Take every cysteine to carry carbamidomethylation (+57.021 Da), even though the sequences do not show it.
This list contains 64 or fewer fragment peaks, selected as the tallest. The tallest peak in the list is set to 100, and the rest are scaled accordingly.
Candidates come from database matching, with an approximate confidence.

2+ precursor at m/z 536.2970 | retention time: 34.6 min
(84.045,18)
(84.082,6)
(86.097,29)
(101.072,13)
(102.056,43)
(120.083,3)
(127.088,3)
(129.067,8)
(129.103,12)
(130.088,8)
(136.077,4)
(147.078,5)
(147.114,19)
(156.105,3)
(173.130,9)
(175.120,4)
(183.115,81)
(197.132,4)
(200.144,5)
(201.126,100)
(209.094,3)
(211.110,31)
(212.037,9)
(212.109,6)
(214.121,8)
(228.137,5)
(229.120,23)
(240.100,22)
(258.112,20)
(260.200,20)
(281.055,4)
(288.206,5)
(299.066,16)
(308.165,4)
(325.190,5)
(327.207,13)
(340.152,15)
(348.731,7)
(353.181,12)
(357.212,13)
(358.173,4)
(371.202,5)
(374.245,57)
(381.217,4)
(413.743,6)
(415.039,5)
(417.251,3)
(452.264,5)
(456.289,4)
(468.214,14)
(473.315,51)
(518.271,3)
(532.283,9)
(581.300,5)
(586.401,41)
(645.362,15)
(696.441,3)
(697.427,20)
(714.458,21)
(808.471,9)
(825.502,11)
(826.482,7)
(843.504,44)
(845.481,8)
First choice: EPTVIDEIR
Certainty: moderate
Lower-ranked matches: IDELPEGAVK via the M+1 peak (very weak)
More than one peptide fits the precursor and some of the fragments.
Measured neutral mass: 1070.579 Da
Matched peaks (top candidate):
(84.045,18) (immonium E-H2O)
(84.082,6) (?)
(86.097,29) (immonium L/I)
(101.072,13) (?)
(102.056,43) (a1)
(120.083,3) (?)
(127.088,3) (?)
(129.067,8) (?)
(129.103,12) (?)
(130.088,8) (?)
(136.077,4) (?)
(147.078,5) (?)
(147.114,19) (?)
(156.105,3) (?)
(173.130,9) (?)
(175.120,4) (y1)
(183.115,81) (?)
(197.132,4) (?)
(200.144,5) (?)
(201.126,100) (?)
(209.094,3) (b2-H2O)
(211.110,31) (?)
(212.037,9) (?)
(212.109,6) (?)
(214.121,8) (?)
(228.137,5) (?)
(229.120,23) (?)
(240.100,22) (?)
(258.112,20) (?)
(260.200,20) (?)
(281.055,4) (?)
(288.206,5) (y2)
(299.066,16) (?)
(308.165,4) (?)
(325.190,5) (?)
(327.207,13) (?)
(340.152,15) (?)
(348.731,7) (?)
(353.181,12) (?)
(357.212,13) (?)
(358.173,4) (?)
(371.202,5) (?)
(374.245,57) (?)
(381.217,4) (?)
(413.743,6) (?)
(415.039,5) (?)
(417.251,3) (y3)
(452.264,5) (?)
(456.289,4) (?)
(468.214,14) (?)
(473.315,51) (?)
(518.271,3) (?)
(532.283,9) (y4)
(581.300,5) (?)
(586.401,41) (?)
(645.362,15) (y5)
(696.441,3) (?)
(697.427,20) (?)
(714.458,21) (?)
(808.471,9) (?)
(825.502,11) (?)
(826.482,7) (?)
(843.504,44) (?)
(845.481,8) (y7)

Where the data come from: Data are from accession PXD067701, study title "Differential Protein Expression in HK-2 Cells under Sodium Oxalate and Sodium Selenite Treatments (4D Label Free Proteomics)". Species: Homo sapiens. The sample: strain: HK-2; material: cells; treatment: sodium oxalate. Protein cleavage by trypsin. Precursors were fragmented using HCD; instrument: Q Exactive.